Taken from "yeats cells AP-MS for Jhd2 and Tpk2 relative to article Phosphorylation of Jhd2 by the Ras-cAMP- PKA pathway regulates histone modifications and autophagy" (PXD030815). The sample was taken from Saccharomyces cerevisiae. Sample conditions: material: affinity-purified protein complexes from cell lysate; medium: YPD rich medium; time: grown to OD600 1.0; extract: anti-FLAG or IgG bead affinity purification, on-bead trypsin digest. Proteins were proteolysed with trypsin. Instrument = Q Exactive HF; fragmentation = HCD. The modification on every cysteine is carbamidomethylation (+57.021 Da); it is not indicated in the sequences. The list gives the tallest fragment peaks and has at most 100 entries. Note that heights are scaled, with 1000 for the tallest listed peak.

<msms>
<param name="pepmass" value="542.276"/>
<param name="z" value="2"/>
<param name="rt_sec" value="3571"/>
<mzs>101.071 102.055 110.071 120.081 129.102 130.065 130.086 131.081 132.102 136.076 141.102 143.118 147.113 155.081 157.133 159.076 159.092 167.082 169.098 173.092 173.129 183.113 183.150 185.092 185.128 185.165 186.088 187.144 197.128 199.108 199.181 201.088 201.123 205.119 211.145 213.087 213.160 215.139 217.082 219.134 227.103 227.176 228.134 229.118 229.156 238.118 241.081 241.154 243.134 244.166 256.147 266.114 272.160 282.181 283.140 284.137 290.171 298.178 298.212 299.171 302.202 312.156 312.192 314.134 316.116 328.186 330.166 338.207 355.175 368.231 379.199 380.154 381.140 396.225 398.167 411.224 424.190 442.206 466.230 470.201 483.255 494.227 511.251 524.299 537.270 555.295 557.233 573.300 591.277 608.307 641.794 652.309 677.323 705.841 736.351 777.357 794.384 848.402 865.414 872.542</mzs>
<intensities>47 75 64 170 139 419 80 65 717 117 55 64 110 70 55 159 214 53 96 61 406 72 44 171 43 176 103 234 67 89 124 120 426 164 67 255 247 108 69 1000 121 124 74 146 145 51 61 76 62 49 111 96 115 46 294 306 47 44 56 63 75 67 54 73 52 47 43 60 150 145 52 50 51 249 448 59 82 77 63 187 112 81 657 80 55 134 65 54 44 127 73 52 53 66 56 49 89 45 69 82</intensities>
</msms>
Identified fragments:
| m/z | ion |
|---|---|
| 219.134 | y2 |
| 132.102 | y1 |
| 511.251 | b5 |
| 398.167 | b4 |
| 201.123 | y2-H2O |
| 283.140 | int. PAN |
| 213.087 | b2 |
| 396.225 | int. PANL |
| 159.092 | Imm-W |
| 185.092 | a2 |
| 355.175 | int. PWA |
| 555.295 | y5-H2O |
| 608.307 | b6 |
| 272.160 | y3-H2O |
| 483.255 | a5 |
| 266.114 | b3-H2O |
| 794.384 | b7 |
| 494.227 | b5-NH3 |
| 442.206 | int. PWAS |
| 865.414 | b8 |
| 299.171 | int. ANL |
| 573.300 | y5 |
| 381.140 | b4-NH3 |
| 380.154 | b4-H2O |
| 777.357 | b7-NH3 |
| 290.171 | y3 |
| 848.402 | b8-NH3 |
| 591.277 | b6-NH3 |
Best hit: DPANLPWASL
Conf.: 0.99
Could also be: nothing close
Modifications: none
Explained intensity: 45%
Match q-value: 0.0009
Taxon: Saccharomyces cerevisiae
Neutral mass: 1082.537 Da
Peptide ends: one end was not made by the enzyme